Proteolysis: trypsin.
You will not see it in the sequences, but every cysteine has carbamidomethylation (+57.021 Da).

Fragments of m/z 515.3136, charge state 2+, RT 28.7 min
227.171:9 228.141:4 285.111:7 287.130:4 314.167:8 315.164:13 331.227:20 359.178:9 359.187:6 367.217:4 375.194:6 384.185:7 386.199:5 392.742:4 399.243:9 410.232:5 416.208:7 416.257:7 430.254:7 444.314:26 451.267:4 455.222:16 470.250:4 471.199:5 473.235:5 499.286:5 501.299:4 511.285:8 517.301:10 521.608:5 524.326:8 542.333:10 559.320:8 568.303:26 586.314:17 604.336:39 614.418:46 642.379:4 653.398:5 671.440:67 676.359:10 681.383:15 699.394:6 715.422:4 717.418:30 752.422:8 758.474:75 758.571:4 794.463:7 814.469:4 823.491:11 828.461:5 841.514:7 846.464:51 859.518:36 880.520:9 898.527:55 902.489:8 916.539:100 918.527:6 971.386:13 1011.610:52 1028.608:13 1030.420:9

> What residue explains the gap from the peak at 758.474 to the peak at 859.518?
The residue mass of threonine (T) is 101.048, which matches the gap of 101.044.

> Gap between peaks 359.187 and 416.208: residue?
The gap equals 57.021 and corresponds to glycine (G), which has a residue mass of 57.021.

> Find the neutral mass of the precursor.
Applying (m/z − 1.00728) × 2 yields 1028.613 Da.

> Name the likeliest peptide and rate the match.
IGTSGVAIIAK
Estimated probability: 99%

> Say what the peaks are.
227.171	internal-II
315.164	internal-SGVA
331.227	y3
359.187	b4
416.208	b5
444.314	y4
568.303	b7-H2O
586.314	b7
614.418	y6
671.440	y7
681.383	b8-H2O
699.394	b8
758.474	y8
794.463	b9-H2O
841.514	y9-H2O
859.518	y9
898.527	y10-H2O
916.539	y10

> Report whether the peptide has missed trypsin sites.
There are none.